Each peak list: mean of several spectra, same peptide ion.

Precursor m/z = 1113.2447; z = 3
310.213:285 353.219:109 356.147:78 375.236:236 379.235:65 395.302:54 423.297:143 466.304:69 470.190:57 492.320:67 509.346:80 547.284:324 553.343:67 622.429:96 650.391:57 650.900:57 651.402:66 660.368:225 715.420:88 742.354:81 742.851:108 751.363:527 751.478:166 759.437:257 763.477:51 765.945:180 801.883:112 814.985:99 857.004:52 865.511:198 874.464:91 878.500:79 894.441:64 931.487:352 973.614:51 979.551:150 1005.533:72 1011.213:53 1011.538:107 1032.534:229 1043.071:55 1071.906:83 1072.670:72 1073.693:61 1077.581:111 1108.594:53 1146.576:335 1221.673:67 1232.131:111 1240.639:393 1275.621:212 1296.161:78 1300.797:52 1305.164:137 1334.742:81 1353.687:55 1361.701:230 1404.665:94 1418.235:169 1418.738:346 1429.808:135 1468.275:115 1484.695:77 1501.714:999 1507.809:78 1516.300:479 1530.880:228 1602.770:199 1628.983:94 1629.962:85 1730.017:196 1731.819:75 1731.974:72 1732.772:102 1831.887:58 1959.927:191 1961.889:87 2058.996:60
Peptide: AKPVLLEPIM[Oxidation]K[Carbamyl]VEVETPEENTGDVIGDLSR (secure, 98%)
Chemical formula: C144H241N37O51S | Explained intensity: 51% | Backbone bonds with an ion: 18 of 29 | Protein match: Elongation factor G (fusA, P0A6M8) | Protein's organism: Escherichia coli
Peak labels: PVL internal 310.21, PEE internal 356.15, y(3) 375.24, b(4)-NH3 379.24, PVLL internal 423.30, PEEN internal 470.19, b(5)-NH3 492.32, b(5) 509.35, y(5) 547.28, b(6) 622.43, y(6) 660.37, y(14)-H2O^2 742.35, y(14)-NH3^2 742.85, y(14)^2 751.36, b(7) 751.48, y(7) 759.44, y(15)^2 801.88, y(8) 874.46, y(9) 931.49, y(10) 1032.53, y(11) 1146.58, y(12) 1275.62, y(13) 1404.67, y(14)-NH3 1484.70, y(14) 1501.71, y(15) 1602.77, y(16) 1731.82, y(18) 1959.93, y(19) 2059.00

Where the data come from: organism=Escherichia coli. Note that fragmentation was by HCD.